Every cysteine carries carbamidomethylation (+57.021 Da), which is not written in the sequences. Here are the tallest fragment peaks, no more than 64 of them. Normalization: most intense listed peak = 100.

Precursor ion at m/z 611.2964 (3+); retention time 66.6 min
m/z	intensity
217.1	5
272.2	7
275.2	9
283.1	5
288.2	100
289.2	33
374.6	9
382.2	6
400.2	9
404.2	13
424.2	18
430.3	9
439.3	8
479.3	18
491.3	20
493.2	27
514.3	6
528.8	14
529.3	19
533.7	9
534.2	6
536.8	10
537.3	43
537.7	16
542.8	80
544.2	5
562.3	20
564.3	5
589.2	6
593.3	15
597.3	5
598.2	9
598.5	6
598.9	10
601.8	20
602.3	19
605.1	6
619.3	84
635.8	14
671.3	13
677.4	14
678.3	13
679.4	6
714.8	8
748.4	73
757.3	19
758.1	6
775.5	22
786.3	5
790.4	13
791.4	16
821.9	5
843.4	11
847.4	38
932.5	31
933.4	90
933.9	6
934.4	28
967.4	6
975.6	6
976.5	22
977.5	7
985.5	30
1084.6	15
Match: GTGLANTCPIVEGASEGAK (prob. 0.99)
Molecular formula: C75H126N22O29S; Monoisotopic mass: 1830.8782 Da; Cleavages seen: 11 of 18; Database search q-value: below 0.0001; Source protein: Uncharacterized protein (AB1Y20_017967, A0AB34JM48); Protein positions: 74-92; Organism: Prymnesium parvum
Peak annotations:
217.1	5	unknown
272.2	7	unknown
275.2	9	y3
283.1	5	unknown
288.2	100	unknown
289.2	33	unknown
374.6	9	unknown
382.2	6	b5-H2O
400.2	9	b5
404.2	13	y4
424.2	18	y9++
430.3	9	unknown
439.3	8	unknown
479.3	18	unknown
491.3	20	y5
493.2	27	b10++
514.3	6	b6
528.8	14	unknown
529.3	19	y11++
533.7	9	unknown
534.2	6	unknown
536.8	10	unknown
537.3	43	unknown
537.7	16	unknown
542.8	80	b11++
544.2	5	unknown
562.3	20	y6
564.3	5	unknown
589.2	6	unknown
593.3	15	unknown
597.3	5	b7-H2O
598.2	9	unknown
598.5	6	unknown
598.9	10	unknown
601.8	20	unknown
602.3	19	y7-NH3
605.1	6	unknown
619.3	84	y7
635.8	14	b13++
671.3	13	b14++
677.4	14	unknown
678.3	13	unknown
679.4	6	unknown
714.8	8	b15++
748.4	73	y8
757.3	19	b8-H2O
758.1	6	unknown
775.5	22	b8
786.3	5	unknown
790.4	13	unknown
791.4	16	unknown
821.9	5	unknown
843.4	11	b18++
847.4	38	y9
932.5	31	unknown
933.4	90	unknown
933.9	6	unknown
934.4	28	unknown
967.4	6	b10-H2O
975.6	6	unknown
976.5	22	unknown
977.5	7	unknown
985.5	30	b10
1084.6	15	b11

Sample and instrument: Sample species: Prymnesium parvum. Lyophilized cells lysed in urea/SDS buffer, sonicated, reduced (DTT), alkylated (IAA), trypsin digested; nanoLC C18 (150 mm) 183-min gradient, Orbitrap Fusion positive mode, data-dependent HCD with ion-trap MS2. Sample details: strain: 12B1; material: lyophilized cell pellet; extract: tryptic peptides (urea/SDS lysate). The digestion used trypsin. Instrument and fragmentation method: Orbitrap Fusion, CID. Fragments were measured at unit resolution, so match them within 0.5 m/z.